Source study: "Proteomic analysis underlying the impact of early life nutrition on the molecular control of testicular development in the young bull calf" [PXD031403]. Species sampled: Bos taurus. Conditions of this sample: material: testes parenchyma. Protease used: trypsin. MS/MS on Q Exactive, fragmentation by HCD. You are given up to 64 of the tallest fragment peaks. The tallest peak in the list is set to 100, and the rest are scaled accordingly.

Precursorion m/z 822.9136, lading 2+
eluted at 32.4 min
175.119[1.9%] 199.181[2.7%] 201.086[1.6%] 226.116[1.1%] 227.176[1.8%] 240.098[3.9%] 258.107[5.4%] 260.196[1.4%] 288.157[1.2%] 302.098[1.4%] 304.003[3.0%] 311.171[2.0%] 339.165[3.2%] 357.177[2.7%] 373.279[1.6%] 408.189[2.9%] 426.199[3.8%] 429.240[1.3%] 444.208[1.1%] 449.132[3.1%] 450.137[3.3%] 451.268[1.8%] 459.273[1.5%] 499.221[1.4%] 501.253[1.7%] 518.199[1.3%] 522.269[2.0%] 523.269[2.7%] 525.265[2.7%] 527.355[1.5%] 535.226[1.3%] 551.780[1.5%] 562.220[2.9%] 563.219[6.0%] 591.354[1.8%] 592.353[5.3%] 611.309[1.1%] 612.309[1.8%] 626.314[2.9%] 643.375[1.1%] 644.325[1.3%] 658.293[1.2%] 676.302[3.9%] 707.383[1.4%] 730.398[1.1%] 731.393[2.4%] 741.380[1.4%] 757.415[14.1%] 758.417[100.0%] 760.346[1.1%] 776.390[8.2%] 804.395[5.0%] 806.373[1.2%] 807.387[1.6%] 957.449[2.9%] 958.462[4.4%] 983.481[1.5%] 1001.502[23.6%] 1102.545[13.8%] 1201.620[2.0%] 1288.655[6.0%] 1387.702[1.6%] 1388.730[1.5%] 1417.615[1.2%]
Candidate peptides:
1. EQVSVTPQPGSSSVSR: very high, 99%
Modified residues: none; Monoisotopic mass: 1643.8115 Da; Precursor error: +0.7 ppm; Matched intensity: 31%; Backbone bonds with an ion: 8 of 15; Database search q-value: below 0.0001; Taxon: Bos taurus; Order taken from the database: E1-Q2, P9-S15
Identified fragments:
175.119	y1
240.098	b2-H2O
258.107	b2
288.157	int. SVT
339.165	b3-H2O
357.177	b3
426.199	b4-H2O
444.208	b4
501.253	y10 2+
525.265	b5-H2O
551.780	y11 2+
626.314	b6-H2O
644.325	b6
741.380	b7
776.390	y8
983.481	y10-H2O
1001.502	y10
1102.545	y11
1201.620	y12
1288.655	y13
1387.702	y14